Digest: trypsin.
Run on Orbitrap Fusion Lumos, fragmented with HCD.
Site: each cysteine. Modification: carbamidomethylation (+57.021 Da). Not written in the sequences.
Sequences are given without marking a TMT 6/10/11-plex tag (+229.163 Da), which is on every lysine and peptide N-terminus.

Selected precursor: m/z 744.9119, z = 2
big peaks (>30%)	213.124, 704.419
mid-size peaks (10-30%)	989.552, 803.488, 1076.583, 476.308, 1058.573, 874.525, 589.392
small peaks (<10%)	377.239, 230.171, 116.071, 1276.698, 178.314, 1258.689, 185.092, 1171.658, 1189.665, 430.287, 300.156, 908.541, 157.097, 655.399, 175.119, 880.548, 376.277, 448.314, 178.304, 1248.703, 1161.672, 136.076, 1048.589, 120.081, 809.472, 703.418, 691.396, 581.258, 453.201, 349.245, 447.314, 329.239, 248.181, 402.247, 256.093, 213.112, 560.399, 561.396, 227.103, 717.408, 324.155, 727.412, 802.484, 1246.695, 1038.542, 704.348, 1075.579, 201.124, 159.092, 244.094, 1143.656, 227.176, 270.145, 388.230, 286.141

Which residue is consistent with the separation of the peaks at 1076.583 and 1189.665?
The separation is 113.082, consistent with leucine or isoleucine (L/I) at residue mass 113.084.

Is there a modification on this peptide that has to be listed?
Yes, the following: deamidation on N7.

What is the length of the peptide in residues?
It has 12 residues.

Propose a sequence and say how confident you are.
FVIDVAN(+0.98)SLSPP
Confidence in the match: 0.99

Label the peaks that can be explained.
y1 at 116.071 | y2 at 213.124 | y3 at 300.156 | b1 at 377.239 | b2 at 476.308 | b3 at 589.392 | b4 at 704.419 | b5 at 803.488 | b6 at 874.525 | b7 at 989.552 | b8 at 1076.583 | b9 at 1189.665 | b10 at 1276.698 | b8-H2O at 1058.573 | b9-H2O at 1171.658 | b10-H2O at 1258.689 | a1 at 349.245 | a2 at 448.314 | a3 at 561.396 | a8 at 1048.589 | a9 at 1161.672 | a10 at 1248.703 | internal SP-CO at 157.097 | internal SP at 185.092 | internal SL at 201.124 | internal DVA at 286.141 | F immonium at 120.081 | intact tag at 230.171

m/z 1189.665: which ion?
You are looking at b9 at m/z 1189.665, which corresponds to the first 9 residues (FVIDVANSL), charge 1+.